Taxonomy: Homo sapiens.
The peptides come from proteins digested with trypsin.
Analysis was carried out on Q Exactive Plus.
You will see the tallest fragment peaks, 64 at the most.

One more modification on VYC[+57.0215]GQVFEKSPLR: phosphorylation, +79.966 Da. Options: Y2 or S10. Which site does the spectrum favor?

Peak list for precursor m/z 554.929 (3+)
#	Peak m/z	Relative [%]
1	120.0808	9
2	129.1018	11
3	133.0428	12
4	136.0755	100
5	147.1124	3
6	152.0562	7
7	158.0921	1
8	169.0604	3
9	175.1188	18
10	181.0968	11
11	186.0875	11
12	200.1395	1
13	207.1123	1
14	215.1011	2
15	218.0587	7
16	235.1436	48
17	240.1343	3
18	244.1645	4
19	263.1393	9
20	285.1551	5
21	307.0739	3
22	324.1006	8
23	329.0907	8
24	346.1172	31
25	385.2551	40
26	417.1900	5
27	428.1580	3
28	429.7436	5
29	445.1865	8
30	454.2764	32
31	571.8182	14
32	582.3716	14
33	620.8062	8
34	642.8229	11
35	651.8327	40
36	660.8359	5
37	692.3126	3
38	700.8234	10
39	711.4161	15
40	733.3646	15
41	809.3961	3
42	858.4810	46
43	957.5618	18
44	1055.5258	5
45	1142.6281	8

The observation of b2 at 263.1393, y10(2+) at 620.8062 and y11(2+) at 700.8234 is consistent with S10 and inconsistent with Y2. Localized to S10: VYC[+57.0215]GQVFEKS[+79.9663]PLR.

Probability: 99%
Matched peaks: Imm-F = 120.0808 | Imm-C(cam) = 133.0428 | Imm-Y = 136.0755 | y1-17 = 158.0921 | y1 = 175.1188 | internal GQ = 186.0875 | internal C[+57.0215]G = 218.0587 | a2 = 235.1436 | b2 = 263.1393 | internal GQV = 285.1551 | internal YC[+57.0215] = 324.1006 | internal C[+57.0215]GQ = 346.1172 | y3 = 385.2551 | y7-98(2+) = 429.7436 | internal C[+57.0215]GQV = 445.1865 | y4-98 = 454.2764 | y10-98(2+) = 571.8182 | y5-98 = 582.3716 | y10(2+) = 620.8062 | y11-98(2+) = 651.8327 | y11-17(2+) = 692.3126 | y11(2+) = 700.8234 | y6-98 = 711.4161 | y12-98(2+) = 733.3646 | y6 = 809.3961 | y7-98 = 858.4810 | y8 = 1055.5258 | y10-98 = 1142.6281